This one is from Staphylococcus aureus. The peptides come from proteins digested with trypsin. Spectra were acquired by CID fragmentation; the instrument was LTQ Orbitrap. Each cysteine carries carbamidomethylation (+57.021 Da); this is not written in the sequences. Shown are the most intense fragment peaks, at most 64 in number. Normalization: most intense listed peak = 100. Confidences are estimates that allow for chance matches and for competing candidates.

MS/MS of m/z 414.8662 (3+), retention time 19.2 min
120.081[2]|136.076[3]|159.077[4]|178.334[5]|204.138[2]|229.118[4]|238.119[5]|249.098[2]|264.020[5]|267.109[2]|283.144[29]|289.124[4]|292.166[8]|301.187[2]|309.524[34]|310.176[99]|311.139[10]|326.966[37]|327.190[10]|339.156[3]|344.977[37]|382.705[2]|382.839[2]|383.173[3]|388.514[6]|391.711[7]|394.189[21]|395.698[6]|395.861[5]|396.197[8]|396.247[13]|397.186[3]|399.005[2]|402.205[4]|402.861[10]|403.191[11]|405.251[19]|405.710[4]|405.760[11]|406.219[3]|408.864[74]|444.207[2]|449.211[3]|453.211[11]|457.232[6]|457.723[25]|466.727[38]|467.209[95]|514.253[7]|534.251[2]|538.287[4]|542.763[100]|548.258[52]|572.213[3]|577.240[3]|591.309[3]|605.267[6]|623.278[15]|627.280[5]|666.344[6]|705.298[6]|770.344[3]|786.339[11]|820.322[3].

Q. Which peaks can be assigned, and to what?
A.
| m/z | ion |
|---|---|
| 310.18 | y2 +YK |
| 538.29 | y4 +LD |
| 666.34 | y6 +GA |
| 402.21 | y7²⁺ +H |
| 466.73 | y8²⁺ +E |
| 548.26 | y9²⁺ +Y |
| 311.14 | b2 +FY |
| 577.24 | b4 +EH |
| 289.12 | b4²⁺ |
| 705.30 | b6 +GA |
| 467.21 | b8²⁺ +LD |
| 292.17 | y2-H2O |
| 591.31 | y5-H2O |
| 457.72 | y8-H2O²⁺ |
| 283.14 | a2 |
| 408.86 | precursor-H2O³⁺ |
| 229.12 | internal-LD |
| 249.10 | internal-EH-H2O |
| 267.11 | internal-EH |
| 120.08 | immonium F |
| 136.08 | immonium Y |

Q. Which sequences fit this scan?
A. FYEHGALDYK
Confidence in the match: fairly confident, 95%

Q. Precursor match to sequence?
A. Calc. m/z 414.8645, error +4.1 ppm.